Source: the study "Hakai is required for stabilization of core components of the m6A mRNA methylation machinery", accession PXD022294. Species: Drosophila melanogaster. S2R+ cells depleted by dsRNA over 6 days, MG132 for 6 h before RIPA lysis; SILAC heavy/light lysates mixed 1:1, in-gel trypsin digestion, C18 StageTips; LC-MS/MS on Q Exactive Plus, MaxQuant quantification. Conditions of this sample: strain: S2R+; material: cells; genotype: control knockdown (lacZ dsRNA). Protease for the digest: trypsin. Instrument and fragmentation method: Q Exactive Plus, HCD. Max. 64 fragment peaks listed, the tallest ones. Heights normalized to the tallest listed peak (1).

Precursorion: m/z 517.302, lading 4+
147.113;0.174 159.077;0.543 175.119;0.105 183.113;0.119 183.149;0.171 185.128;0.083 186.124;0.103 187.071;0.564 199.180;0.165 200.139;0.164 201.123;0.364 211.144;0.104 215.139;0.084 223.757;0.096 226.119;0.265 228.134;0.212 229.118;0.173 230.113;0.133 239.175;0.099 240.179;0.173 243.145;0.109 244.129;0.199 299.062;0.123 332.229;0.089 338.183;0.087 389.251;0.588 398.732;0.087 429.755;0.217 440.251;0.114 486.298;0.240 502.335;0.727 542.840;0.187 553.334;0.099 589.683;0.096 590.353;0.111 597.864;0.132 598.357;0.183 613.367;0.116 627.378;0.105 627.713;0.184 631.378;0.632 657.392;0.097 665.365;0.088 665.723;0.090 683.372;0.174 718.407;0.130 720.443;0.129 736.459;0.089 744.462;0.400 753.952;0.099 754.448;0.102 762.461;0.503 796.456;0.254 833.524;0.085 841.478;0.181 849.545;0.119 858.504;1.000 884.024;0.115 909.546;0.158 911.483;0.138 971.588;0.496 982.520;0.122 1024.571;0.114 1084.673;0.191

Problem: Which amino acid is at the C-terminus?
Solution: Residue: lysine (K).

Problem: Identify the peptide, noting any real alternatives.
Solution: ADIDKPLTQLLNLELGGKK
Estimated confidence: 0.99
Next best: n/a

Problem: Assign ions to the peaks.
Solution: 147.11 (y1), 159.08 (a2), 183.15 (int(PL-28)), 186.12 (int(GK)), 187.07 (b2), 200.14 (int(LN-28)), 201.12 (int(DI-28)), 211.14 (int(PL)), 215.14 (int(LT)), 228.13 (int(LN)), 229.12 (int(DI)), 230.11 (int(TQ)), 243.15 (int(GGK)), 244.13 (int(DK)), 332.23 (y3), 389.25 (y4), 429.76 (y8^2), 440.25 (int(PLTQ)), 486.30 (y9^2), 502.34 (y5), 542.84 (y10^2), 553.33 (int(PLTQL)), 589.68 (y16^3), 597.86 (y11-18^2), 598.36 (y11-17^2), 613.37 (y6-18), 627.38 (y17^3), 627.71 (y17^3 M+1), 631.38 (y6), 657.39 (y12^2), 665.72 (y18^3), 718.41 (b13^2), 744.46 (y7), 753.95 (y14-17^2), 754.45 (y14-17^2 M+1), 762.46 (y14^2), 841.48 (y8-17), 858.50 (y8), 884.02 (y16^2), 971.59 (y9), 982.52 (b9), 1084.67 (y10)

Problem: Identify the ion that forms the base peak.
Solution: m/z: 858.504 | Ion: y8 | Description: the last 8 residues (NLELGGKK), charge 1+

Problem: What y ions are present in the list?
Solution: y1, y3, y4, y5, y6, y7, y8, y9, y10, y12, y14, y16, y17 and y18.